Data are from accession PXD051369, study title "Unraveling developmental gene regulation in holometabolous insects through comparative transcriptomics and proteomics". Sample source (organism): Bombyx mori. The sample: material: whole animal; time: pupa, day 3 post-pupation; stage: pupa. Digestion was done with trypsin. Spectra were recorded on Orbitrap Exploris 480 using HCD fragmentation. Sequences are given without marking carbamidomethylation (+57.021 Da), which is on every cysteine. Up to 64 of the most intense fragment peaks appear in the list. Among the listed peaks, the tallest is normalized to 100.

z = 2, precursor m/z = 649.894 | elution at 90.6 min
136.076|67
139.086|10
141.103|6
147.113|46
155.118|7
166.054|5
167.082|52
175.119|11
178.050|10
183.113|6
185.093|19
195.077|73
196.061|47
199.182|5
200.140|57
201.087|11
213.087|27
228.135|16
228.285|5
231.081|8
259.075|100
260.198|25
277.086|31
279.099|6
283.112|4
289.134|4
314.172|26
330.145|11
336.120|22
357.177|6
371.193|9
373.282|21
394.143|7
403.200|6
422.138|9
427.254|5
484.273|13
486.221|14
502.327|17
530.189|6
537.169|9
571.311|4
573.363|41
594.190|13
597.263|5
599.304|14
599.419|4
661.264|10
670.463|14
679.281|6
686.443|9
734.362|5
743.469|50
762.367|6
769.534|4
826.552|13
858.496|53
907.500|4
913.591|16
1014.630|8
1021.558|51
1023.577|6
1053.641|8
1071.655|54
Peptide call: NIGTSGVALVIVR
Confidence: 0.99
Elemental formula: C57H103N17O17
Monoisotopic mass: 1297.7718 Da
Protein match: Phosphoserine aminotransferase (692964, Q2F5M8)
Organism: Bombyx mori
Marked peaks: 175.119 = y1, 200.140 = a2, 228.135 = b2, 599.419 = y5, 670.463 = y6, 769.534 = y7, 826.552 = y8, 913.591 = y9, 1014.630 = y10, 1053.641 = y11-18, 1071.655 = y11